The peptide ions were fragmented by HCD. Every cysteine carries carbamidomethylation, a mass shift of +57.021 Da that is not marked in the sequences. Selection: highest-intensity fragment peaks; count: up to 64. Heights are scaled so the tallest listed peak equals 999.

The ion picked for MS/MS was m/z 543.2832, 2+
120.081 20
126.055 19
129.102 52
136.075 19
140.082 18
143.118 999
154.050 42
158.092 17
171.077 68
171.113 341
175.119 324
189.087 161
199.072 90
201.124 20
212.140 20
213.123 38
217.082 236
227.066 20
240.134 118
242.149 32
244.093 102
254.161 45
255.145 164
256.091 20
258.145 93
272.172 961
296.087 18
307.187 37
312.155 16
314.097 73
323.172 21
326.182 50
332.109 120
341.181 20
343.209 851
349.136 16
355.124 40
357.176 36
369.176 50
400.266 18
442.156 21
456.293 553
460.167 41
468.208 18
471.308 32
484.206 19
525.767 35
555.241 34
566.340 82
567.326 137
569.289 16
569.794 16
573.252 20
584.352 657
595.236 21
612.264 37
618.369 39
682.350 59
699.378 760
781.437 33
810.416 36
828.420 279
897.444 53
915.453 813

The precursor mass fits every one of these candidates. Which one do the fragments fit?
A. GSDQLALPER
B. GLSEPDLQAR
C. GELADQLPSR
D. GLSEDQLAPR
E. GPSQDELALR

D fits best.

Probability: 99%
Fragment assignments: a2 at 143.118 | y1-17 at 158.092 | b2 at 171.113 | y1 at 175.119 | int SE-28 at 189.087 | int SE-18 at 199.072 | int LS at 201.124 | int SE at 217.082 | b3-18 at 240.134 | int QL at 242.149 | int DQ at 244.093 | y2-18 at 254.161 | y2-17 at 255.145 | b3 at 258.145 | y2 at 272.172 | int SED-18 at 314.097 | y3-17 at 326.182 | int SED at 332.109 | y3 at 343.209 | int DQL at 357.176 | b4-18 at 369.176 | y4 at 456.293 | int SEDQ at 460.167 | b5-18 at 484.206 | y5-17 at 567.326 | y5 at 584.352 | b6-18 at 612.264 | y6-17 at 682.350 | y6 at 699.378 | y7-18 at 810.416 | y7 at 828.420 | y8-18 at 897.444 | y8 at 915.453